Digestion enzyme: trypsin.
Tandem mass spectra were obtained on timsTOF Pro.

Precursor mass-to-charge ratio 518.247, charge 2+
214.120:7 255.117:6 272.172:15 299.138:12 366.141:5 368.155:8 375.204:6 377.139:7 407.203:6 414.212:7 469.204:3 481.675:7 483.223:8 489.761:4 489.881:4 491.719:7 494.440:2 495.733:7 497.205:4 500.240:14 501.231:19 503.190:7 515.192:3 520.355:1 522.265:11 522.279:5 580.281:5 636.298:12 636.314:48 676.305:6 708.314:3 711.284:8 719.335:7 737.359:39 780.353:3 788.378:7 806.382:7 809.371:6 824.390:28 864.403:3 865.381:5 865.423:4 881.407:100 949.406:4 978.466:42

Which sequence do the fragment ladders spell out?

Precursor m/z = 518.247, charge = 2+, neutral mass = 1034.479 Da.

The y ladder begins at 19.018 (water plus a proton) and is read from the C-terminus:
y2 272.172: +253.154 = possibly P + R (order not shown)
y4 522.265: +250.093 = possibly S + Y (order not shown)
y5 636.314: +114.049 = N
y6 737.359: +101.045 = T
y7 824.390: +87.031 = S
y8 881.407: +57.017 = G
y9 978.466: +97.059 = P
Last y -> MH+ (whole peptide): 57.02 = G

Reading, N- to C-terminus: GPGSTN[gap 250.093][gap 253.154] (unresolved stretches are given as masses).

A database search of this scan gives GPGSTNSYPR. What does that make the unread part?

The gap of 250.093 is SY, calculated 250.095.
The gap of 253.154 is PR, calculated 253.154.
The peptide's calculated mass is 1034.478 Da.

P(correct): 99%
Fragment ions: {"272.172": "y2+", "299.138": "b4+", "497.205": "b6-NH3+", "522.265": "y4+", "636.314": "y5+", "719.335": "y6-H2O+", "737.359": "y6+", "806.382": "y7-H2O+", "824.390": "y7+", "881.407": "y8+", "978.466": "y9+"}